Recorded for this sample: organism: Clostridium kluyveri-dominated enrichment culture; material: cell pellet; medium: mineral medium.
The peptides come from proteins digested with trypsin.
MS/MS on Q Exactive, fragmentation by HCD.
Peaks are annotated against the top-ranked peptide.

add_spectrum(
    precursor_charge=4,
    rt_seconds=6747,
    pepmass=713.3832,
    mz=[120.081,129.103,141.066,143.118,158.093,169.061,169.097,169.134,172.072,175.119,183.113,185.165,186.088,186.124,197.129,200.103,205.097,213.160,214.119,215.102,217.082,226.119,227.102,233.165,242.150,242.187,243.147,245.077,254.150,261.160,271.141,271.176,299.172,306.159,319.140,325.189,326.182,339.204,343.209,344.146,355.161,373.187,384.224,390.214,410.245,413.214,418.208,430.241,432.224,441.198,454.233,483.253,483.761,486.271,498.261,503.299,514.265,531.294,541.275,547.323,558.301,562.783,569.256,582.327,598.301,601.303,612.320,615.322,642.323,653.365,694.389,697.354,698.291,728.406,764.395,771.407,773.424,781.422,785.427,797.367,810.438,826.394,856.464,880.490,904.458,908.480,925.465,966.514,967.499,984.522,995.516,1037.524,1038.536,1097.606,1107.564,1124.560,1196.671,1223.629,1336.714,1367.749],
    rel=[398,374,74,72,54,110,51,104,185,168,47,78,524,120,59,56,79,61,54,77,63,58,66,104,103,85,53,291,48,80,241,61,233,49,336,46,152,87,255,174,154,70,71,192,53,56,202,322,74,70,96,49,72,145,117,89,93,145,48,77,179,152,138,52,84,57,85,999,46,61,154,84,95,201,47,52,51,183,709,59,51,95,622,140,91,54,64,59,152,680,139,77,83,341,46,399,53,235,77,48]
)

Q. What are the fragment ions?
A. 175.119: y1+; 343.209: y3+; 430.241: y4+; 558.301: y5+; 615.322: y6+; 728.406: y7+; 785.427: y8+; 856.464: y9+; 984.522: y10+; 1097.606: y11+; 1196.671: y12+; 1367.749: y14+; 186.088: b2+; 880.490: b8+; 995.516: b9+; 498.261: b9++; 1124.560: b10+; 562.783: b10++; 1223.629: b11+; 612.320: b11++; 1336.714: b12+; 326.182: y3-NH3+; 413.214: y4-NH3+; 541.275: y5-NH3+; 271.141: y5-NH3++; 598.301: y6-NH3+; 966.514: y10-H2O+; 967.499: y10-NH3+; 483.761: y10-H2O++; 169.061: b2-NH3+; 158.093: a2+; 169.097: int PA; 172.072: int GN; 185.165: int VI-CO; 186.124: int NV-CO; 200.103: int QA; 205.097: int FG; 213.160: int VI; 214.119: int NV; 217.082: int DE-CO; 227.102: int PE; 233.165: int IF-CO; 242.150: int QI; 245.077: int DE; 261.160: int IF; 299.172: int LGQ; 319.140: int FGN; 344.146: int DEV; 355.161: int PEQ; 384.224: int GNVI; 418.208: int FGNV; 432.224: int IFGN; 120.081: imm(F)

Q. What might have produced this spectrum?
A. ANVKPEQIDEVIFGNVIQAGLGQSPAR, confident

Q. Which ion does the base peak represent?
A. You are looking at y6+ at m/z 615.322, which corresponds to the last 6 residues (GQSPAR), charge 1+.

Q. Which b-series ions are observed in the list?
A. b2, b8, b9, b10, b11 and b12.

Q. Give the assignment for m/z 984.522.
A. m/z 984.522 = y10+; the last 10 residues (QAGLGQSPAR), charge 1+.